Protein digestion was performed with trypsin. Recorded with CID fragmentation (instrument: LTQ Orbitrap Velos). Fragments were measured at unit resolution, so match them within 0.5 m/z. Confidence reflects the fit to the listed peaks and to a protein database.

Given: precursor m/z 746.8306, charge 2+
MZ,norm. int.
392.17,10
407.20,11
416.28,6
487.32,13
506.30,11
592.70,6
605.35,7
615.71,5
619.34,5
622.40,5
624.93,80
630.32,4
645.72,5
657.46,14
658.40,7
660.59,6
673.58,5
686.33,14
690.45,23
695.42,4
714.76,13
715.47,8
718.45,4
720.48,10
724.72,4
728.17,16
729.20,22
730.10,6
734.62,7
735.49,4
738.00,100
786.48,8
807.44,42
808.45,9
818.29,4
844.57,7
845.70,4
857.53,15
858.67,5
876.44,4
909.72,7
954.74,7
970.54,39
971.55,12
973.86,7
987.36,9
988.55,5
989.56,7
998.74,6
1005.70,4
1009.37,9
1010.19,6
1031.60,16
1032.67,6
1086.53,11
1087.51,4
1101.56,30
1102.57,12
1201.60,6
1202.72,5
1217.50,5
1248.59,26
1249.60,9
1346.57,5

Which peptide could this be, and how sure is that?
{"LMM(+15.99)MYSDVVMEK": "98%"}

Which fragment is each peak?
precursor-H2O++ at 738.00, y10++ at 624.93, y7+ at 807.44, y8+ at 970.54, y9+ at 1101.56, y10+ at 1248.59, y11++ at 690.45, b5+ at 686.33, y8+ iso1 at 971.55, y9+ iso1 at 1102.57, y3+ at 407.20, y4+ at 506.30, b9+ at 1086.53, y6+ at 720.48, b3+ at 392.17, b8+ at 987.36, y10+ iso1 at 1249.60, y7+ iso1 at 808.45, y5+ at 605.35, b8+ iso1 at 988.55, b10+ at 1217.50, b11+ at 1346.57, b9+ iso1 at 1087.51

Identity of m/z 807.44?
The ion y7+ gives the peak at m/z 807.44; it corresponds to the last 7 residues (SDVVMEK), charge 1+.

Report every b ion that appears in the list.
b3, b5, b8, b9, b10 and b11.